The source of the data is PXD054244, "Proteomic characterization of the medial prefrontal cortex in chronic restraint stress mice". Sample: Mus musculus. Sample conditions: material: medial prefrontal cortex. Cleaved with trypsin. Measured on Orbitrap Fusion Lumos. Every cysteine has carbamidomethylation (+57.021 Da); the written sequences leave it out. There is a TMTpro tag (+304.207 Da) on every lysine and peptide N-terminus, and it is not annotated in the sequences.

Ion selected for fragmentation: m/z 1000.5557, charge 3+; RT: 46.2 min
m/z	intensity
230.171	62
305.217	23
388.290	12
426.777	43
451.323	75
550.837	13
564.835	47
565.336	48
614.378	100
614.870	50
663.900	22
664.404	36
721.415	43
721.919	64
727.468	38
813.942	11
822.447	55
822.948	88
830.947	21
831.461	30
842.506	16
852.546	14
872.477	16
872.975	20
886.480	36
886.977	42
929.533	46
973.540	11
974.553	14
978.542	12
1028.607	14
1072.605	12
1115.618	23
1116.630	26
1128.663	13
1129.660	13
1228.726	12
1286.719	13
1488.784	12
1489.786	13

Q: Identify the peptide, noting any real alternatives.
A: KDFEVVDSDQISVSDLYK, probability 99%

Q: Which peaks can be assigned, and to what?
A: 451.323 is y1+ | 614.378 is y2+ | 727.468 is y3+ | 842.506 is y4+ | 929.533 is y5+ | 1028.607 is y6+ | 1115.618 is y7+ | 1228.726 is y8+ | 614.870 is y8++ | 886.977 is y13++ | 852.546 is b2+ | 426.777 is b2++ | 1128.663 is b4+ | 564.835 is b4++ | 663.900 is b6++ | 721.415 is b7++ | 822.447 is b9++ | 886.480 is b10++ | 813.942 is b9-NH3++ | 305.217 is cleaved tag | 565.336 is b4++ isotope | 664.404 is b6++ isotope | 721.919 is b7++ isotope | 822.948 is b9++ isotope | 1116.630 is y7+ isotope | 1129.660 is b4+ isotope

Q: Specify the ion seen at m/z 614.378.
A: m/z 614.378 is assigned as y2+, that is, the last 2 residues (YK), charge 1+.

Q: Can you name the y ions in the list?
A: y1, y2, y3, y4, y5, y6, y7, y8 and y13.

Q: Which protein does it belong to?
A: Dedicator of cytokinesis protein 3 (Dock3, Q8CIQ7), residues 165 to 182.